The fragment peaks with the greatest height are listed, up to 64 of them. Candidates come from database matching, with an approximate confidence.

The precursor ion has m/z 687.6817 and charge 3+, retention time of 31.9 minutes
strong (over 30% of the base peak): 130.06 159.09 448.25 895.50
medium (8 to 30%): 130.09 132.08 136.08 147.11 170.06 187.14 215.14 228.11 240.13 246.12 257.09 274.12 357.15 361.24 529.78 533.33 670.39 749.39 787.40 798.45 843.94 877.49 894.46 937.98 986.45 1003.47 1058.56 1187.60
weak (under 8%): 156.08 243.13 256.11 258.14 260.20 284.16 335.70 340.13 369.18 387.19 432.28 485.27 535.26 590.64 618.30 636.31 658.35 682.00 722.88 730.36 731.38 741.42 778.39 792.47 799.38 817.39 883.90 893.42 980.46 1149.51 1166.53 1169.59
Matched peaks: 130.09 y1-NH3, 136.08 imm Y, 147.11 y1, 159.09 imm W, 187.14 internal TL-CO, 215.14 internal TL, 240.13 internal EK-H2O, 243.13 internal LE, 246.12 a2, 256.11 b2-H2O, 258.14 internal EK, 260.20 y2, 274.12 b2, 335.70 y6++, 357.15 b3-H2O, 361.24 y3, 369.18 internal EEK-H2O, 387.19 internal EEK, 432.28 y4, 448.25 y9++, 529.78 y10++, 533.33 y5, 535.26 internal PGAHTA, 658.35 y12++, 670.39 y6, 682.00 precursor-NH3+++, 722.88 y13++, 741.42 y7, 778.39 y14-H2O++, 787.40 y14++, 798.45 y8, 843.94 y15++, 877.49 y9-H2O, 894.46 y16++, 895.50 y9, 937.98 y17++, 986.45 b8-NH3, 1003.47 b8, 1058.56 y10, 1149.51 b9-NH3, 1166.53 b9, 1169.59 y11-H2O, 1187.60 y11
Sequences that fit:
1. WSTLEEKEYPGAHTATIK (prob. 0.99)
Formula: C93H141N23O30
Error: +0.9 ppm
Bonds covered: 17 of 17
Protein match: Glutamate receptor 2 (Gria2, P23819)
Residues: 277-294
Precursor neutral mass: 2060.023 Da
Residues the ladder does not order: none

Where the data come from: Sample: Mus musculus. Proteolysis: trypsin. Precursors were fragmented using HCD; instrument: LTQ.